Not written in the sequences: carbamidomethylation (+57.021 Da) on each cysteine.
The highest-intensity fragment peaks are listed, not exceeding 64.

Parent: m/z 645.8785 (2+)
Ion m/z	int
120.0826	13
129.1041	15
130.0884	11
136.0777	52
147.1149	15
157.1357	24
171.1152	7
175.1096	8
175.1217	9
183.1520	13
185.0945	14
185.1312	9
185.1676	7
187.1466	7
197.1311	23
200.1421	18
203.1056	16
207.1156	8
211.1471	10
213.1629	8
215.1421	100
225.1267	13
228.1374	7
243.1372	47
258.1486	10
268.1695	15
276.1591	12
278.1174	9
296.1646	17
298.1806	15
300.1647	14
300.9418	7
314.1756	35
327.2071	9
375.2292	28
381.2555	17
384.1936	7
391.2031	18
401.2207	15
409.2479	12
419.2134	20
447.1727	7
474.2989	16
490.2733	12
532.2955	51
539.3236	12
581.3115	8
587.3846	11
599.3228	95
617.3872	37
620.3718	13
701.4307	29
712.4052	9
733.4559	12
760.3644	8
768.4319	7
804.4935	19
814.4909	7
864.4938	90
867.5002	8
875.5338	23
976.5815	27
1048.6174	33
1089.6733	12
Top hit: ELAIYNLVVEK
Estimated probability: 0.99
Precursor error: +15.0 ppm; Intensity explained: 53%; Organism: Brochothrix thermosphacta; Observed mass: 1289.742 Da; Order taken from the database: E1-L2
Ion assignments: 129.1041 = y(1)-H2O, 130.0884 = y(1)-NH3, 136.0777 = immonium Y, 147.1149 = y(1), 157.1357 = LA-CO internal, 185.1312 = LA internal, 185.1676 = LV-CO internal, 200.1421 = NL-CO internal, 213.1629 = LV internal, 215.1421 = a(2), 225.1267 = b(2)-H2O, 228.1374 = NL internal, 243.1372 = b(2), 258.1486 = y(2)-H2O, 276.1591 = y(2), 278.1174 = YN internal, 296.1646 = b(3)-H2O, 314.1756 = b(3), 327.2071 = NLV internal, 375.2292 = y(3), 391.2031 = IYN internal, 409.2479 = b(4)-H2O, 474.2989 = y(4), 490.2733 = YNLV internal, 587.3846 = y(5), 701.4307 = y(6), 864.4938 = y(7), 1048.6174 = y(9)

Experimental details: Sample conditions: material: bacterial cells; medium: meat simulation medium; time: exponential growth phase. Proteolysis: trypsin. Data were collected with HCD fragmentation on Q Exactive HF-X.